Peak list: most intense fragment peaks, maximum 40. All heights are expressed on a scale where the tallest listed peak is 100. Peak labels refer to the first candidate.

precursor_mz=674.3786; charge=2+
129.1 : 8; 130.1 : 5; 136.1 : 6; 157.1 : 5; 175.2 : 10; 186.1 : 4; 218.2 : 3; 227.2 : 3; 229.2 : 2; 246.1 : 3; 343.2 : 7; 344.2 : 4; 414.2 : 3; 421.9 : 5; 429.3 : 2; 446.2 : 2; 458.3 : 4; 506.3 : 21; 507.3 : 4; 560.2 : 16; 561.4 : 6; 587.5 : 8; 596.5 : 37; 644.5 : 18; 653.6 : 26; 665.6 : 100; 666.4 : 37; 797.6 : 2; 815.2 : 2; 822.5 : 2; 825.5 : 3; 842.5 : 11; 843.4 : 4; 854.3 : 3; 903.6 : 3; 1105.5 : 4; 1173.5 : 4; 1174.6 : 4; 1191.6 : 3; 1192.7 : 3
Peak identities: y(1) +R (175.2), y(2) +A (246.1), y(4) +VI (458.3), y(7) +VRE (842.5), y(7)^2 (421.9), y(10) +SFD (1191.6), y(10)^2 (596.5), b(4) (506.3), y(1)-H2O (157.1), y(2)-NH3 (229.2), y(7)-NH3 (825.5), y(10)-NH3 (1174.6), b(2)-NH3 (227.2), a(1) (129.1), precursor-H2O^2 (665.6), precursor-NH3^2 (666.4), b(4) isotope (507.3), y(7) isotope (843.4), y(10) isotope (1192.7)
Peptide candidates:
  RSFDVREVIAR - confident, 99%
Mods: none
Error: +0.6 ppm
Bonds covered: 5 of 10
Taxon: Mus musculus
Observed mass: 1346.743 Da
Order not fixed by the main ion series: S2-D4, V5-E7, V8-I9

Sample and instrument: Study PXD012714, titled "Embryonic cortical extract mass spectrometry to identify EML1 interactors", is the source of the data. Sample: Mus musculus. Proteins were subjected to digestion with trypsin. Note that the data were acquired on Orbitrap Fusion with HCD fragmentation. Fragment m/z values are accurate only to about 0.5.